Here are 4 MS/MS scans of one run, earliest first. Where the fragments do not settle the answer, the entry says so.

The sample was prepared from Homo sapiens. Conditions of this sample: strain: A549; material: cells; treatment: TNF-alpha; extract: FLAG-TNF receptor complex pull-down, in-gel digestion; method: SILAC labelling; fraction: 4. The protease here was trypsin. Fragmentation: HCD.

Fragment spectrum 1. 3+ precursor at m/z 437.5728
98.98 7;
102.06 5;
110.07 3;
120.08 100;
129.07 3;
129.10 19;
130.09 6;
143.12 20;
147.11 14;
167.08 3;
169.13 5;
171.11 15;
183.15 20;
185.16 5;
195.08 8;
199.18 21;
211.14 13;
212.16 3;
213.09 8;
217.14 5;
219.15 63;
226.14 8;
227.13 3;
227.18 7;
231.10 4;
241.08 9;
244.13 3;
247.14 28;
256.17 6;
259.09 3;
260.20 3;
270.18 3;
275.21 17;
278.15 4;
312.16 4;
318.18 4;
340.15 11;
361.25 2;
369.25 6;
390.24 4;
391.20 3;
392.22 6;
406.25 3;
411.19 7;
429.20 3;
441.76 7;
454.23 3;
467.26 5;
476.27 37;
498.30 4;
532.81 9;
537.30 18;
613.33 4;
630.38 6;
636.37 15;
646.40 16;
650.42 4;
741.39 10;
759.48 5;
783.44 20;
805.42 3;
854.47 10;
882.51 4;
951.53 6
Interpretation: Q[Deamidated]EVAVFVFDKK
Posterior probability: 0.99
Theoretical neutral mass: 1309.6918 Da | Matched intensity: 41% | Protein match: SCY1-like protein 2 (SCYL2, Q6P3W7) | Location: 59-69
Ions assigned:
102.06 → a1+
120.08 → imm. F
129.10 → y1-H2O+
130.09 → y1-NH3+
147.11 → y1+
231.10 → a2+
241.08 → b2-H2O+
259.09 → b2+
270.18 → int(VAV)
275.21 → y2+
318.18 → int(AVF)
340.15 → b3-H2O+
390.24 → y3+
391.20 → int(FDK)
392.22 → y6++
411.19 → b4-H2O+
429.20 → b4+
441.76 → y7++
537.30 → y4+
636.37 → y5+
783.44 → y6+
882.51 → y7+

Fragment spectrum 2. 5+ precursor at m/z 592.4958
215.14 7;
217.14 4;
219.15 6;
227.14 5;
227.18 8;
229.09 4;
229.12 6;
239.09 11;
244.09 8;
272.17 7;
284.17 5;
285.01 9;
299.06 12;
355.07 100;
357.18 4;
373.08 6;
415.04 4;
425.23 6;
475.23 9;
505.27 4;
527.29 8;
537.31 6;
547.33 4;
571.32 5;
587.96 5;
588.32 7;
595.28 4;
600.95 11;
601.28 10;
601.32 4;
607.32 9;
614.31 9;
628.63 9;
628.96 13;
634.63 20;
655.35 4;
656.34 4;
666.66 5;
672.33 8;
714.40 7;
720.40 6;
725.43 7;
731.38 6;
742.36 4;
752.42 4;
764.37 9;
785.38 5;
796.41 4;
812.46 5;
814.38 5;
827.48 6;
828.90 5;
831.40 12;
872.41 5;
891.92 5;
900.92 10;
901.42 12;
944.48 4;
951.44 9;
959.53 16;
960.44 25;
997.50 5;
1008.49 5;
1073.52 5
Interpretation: VFNNIGADLLTGSESENKEDGLQN[Deamidated]KHK
Posterior probability: 0.95
Theoretical neutral mass: 2957.4367 Da | Matched intensity: 31% | Protein match: SCY1-like protein 2 (SCYL2, Q6P3W7) | Location: 648-674
Ions assigned:
219.15 → a2+
244.09 → int(GAD)
284.17 → y2+
357.18 → y9+++
475.23 → b4+
527.29 → y4+
588.32 → b5+
600.95 → y16+++
634.63 → y17+++
655.35 → y5+
656.34 → y11++
672.33 → y18+++
764.37 → y13++
814.38 → b8-NH3+
828.90 → y14++
831.40 → b8+
872.41 → y15++
891.92 → y16-H2O++
900.92 → y16++
901.42 → y16++ isotope
944.48 → b9+
951.44 → y17++

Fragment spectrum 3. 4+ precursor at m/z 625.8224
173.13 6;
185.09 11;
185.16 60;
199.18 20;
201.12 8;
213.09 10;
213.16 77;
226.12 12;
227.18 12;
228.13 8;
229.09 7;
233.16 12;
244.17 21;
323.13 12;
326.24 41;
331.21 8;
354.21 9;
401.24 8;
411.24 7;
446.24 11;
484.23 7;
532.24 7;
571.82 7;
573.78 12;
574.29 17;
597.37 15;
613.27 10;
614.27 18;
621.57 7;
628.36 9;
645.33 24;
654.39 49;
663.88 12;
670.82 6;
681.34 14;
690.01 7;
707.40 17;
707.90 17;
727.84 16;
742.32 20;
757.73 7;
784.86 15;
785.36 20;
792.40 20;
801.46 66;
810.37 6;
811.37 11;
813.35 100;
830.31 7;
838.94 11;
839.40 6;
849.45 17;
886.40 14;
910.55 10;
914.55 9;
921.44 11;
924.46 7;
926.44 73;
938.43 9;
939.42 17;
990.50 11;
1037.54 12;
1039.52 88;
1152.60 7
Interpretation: Q[Deamidated]TQQRPTDMSALNNLFGPQKPK
Posterior probability: 0.40
Could also be: QTQ[Deamidated]QRPTDMSALNNLFGPQKPK, 0.25; QTQQ[Deamidated]RPTDMSALNNLFGPQKPK, 0.20
Localization is not certain.
Protein match: SCY1-like protein 2 (SCYL2, Q6P3W7) | Location: 829-850
Ions assigned, taking the likeliest candidate:
213.09 → b2-H2O+
244.17 → y2+
354.21 → int(PQK)
401.24 → y7++
411.24 → int(GPQK)
571.82 → y10++
597.37 → y5+
614.27 → b11-H2O++
621.57 → p-NH3++++
628.36 → y11++
654.39 → y6+
663.88 → y12++
670.82 → b12-H2O++
707.40 → y13++
707.90 → y13++ isotope
727.84 → b13-H2O++
784.86 → b14-H2O++
785.36 → b14-H2O++ isotope
801.46 → y7+
914.55 → y8+
938.43 → b8-H2O+
939.42 → b8-NH3+

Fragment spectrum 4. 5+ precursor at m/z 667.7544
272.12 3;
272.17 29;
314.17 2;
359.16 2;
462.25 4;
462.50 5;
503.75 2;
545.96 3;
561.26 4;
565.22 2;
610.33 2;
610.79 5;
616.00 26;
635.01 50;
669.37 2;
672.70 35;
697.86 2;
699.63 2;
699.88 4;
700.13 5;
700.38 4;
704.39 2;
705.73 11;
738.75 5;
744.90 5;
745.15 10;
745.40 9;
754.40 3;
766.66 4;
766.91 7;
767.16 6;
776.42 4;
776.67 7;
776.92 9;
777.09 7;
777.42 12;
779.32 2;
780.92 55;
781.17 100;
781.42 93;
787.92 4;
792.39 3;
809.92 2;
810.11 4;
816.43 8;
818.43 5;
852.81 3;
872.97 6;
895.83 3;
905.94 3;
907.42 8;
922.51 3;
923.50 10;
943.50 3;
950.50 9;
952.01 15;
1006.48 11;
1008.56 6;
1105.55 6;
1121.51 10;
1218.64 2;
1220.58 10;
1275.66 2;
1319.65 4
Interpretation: DVGSYQEKVDVVLGPIQLQTPPRREEEPR
Posterior probability: 0.99
Theoretical neutral mass: 3333.7317 Da | Matched intensity: 44% | Protein match: Scavenger receptor cysteine-rich domain-containing protein DMBT1 (DMBT1, Q9UGM3) | Location: 2385-2413
Ions assigned:
272.12 → b3+
272.17 → y2+
314.17 → int(VDV)
359.16 → b4+
503.75 → b9++
545.96 → y13+++
561.26 → b10++
610.79 → b11++
616.00 → y15+++
635.01 → y16+++
672.70 → y17+++
697.86 → y11++
705.73 → y18+++
738.75 → y19+++
745.40 → y12-H2O++
754.40 → y12++
777.09 → y20+++
777.42 → y20+++ isotope
779.32 → b7+
809.92 → y13-NH3++
810.11 → y21+++
818.43 → y13++
852.81 → y22+++
895.83 → y23+++
907.42 → b8+
923.50 → y15++
943.50 → y16-NH3++
952.01 → y16++
1006.48 → b9+
1121.51 → b10+
1220.58 → b11+
1319.65 → b12+